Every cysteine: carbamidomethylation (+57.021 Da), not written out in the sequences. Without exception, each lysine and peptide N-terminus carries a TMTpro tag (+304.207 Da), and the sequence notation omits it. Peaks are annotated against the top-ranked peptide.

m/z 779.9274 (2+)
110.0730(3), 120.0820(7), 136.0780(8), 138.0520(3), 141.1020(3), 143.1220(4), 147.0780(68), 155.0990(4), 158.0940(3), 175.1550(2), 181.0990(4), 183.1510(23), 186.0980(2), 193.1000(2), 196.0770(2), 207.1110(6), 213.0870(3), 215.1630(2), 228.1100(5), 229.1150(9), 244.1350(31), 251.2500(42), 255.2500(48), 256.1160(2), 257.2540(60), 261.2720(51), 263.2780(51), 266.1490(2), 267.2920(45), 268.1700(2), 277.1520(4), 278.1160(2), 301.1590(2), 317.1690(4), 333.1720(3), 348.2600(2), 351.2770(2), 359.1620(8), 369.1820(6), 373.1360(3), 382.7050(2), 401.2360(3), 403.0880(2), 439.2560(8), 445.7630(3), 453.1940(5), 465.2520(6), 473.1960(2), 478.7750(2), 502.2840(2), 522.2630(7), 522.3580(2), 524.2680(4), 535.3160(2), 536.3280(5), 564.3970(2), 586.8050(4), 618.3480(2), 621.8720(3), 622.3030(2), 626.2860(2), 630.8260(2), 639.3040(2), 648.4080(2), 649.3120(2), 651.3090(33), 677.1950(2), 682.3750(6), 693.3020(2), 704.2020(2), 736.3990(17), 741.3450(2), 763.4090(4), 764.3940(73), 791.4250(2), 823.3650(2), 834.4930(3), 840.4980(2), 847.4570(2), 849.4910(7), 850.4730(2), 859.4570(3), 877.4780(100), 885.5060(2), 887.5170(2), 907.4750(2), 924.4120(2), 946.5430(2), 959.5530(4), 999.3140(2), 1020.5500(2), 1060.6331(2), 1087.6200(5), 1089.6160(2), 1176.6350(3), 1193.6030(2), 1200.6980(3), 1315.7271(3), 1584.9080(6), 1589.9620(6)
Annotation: y1 = 147.08, y3 = 359.16, y6 = 682.38, b1 = 465.25, b2 = 522.26, b3 = 651.31, b4 = 764.39, b5 = 877.48, b7 = 1087.62, b8 = 1200.70, b9 = 1315.73, y9-NH3 = 1020.55, b5-H2O = 859.46, a4 = 736.40, PLID internal = 439.26
Matches:
1) CGELLPLIDPQ (0.99)
Modified residues: only the fixed ones | Chemical formula: C63[13C]7H116N14[15N]2O21S | Theoretical neutral mass: 1557.8397 Da | Bonds covered: 9 of 10 | Protein match: NAD-dependent protein lipoamidase sirtuin-4, mitochondrial (Sirt4, A0A061I4L0) | Organism: Cricetulus griseus | Order not fixed by the main ion series: P6-L7

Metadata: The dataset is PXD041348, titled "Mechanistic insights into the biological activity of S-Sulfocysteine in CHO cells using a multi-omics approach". Sample species: Cricetulus griseus. Conditions of this sample: run type: fraction series; strain: CHO-K1 GS; material: cells; extract: tryptic peptides, high pH reversed-phase fraction; fraction: fraction 2. Enzyme: trypsin. Acquisition was done on timsTOF Pro.